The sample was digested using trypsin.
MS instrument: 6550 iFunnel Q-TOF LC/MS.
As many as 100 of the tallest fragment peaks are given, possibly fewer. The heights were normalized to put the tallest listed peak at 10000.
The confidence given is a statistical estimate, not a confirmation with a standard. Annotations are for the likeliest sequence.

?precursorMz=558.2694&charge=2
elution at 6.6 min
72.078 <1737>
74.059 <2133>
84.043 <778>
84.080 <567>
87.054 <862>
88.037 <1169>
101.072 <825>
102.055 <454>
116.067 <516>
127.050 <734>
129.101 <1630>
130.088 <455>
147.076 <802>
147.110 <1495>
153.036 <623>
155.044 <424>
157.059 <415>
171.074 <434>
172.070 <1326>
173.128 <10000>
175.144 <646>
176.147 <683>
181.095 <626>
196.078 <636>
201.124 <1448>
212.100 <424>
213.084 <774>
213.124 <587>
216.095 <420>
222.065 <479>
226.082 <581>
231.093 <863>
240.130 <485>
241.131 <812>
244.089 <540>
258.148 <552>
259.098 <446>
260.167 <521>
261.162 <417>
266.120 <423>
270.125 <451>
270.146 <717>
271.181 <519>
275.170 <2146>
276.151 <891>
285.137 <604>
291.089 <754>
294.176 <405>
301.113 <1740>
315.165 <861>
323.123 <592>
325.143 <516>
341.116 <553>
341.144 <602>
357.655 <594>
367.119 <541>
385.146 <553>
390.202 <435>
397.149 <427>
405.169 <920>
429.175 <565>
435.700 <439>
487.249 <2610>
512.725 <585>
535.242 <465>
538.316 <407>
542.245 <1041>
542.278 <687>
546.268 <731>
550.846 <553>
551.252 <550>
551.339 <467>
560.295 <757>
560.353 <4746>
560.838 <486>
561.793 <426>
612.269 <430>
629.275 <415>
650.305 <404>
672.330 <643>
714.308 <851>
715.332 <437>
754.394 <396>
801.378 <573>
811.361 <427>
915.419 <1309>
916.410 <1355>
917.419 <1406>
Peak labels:
y1: 147.11
y2: 275.17
y3: 390.20
y4: 487.25
y6: 672.33
y7: 801.38
y8: 915.42
b2: 201.12
b3: 315.17
y1-H2O: 129.10
y1-NH3: 130.09
y2-NH3: 258.15
b6-NH3: 612.27
a1: 74.06
a2: 173.13
internal PDQ: 341.14
internal NENA: 429.18
Imm-V: 72.08
Imm-K-NH3: 84.08
Imm-N: 87.05
Imm-Q: 101.07
Imm-E: 102.06
First choice: TVNENAPDQK
Est. probability: 0.99
Could also be: none
Mods: none | Monoisotopic mass: 1114.5255 Da | Mass error: -1.1 ppm | Bond coverage: 7 of 9 | Measured neutral mass: 1114.524 Da | Peptide ends: one end was not made by the enzyme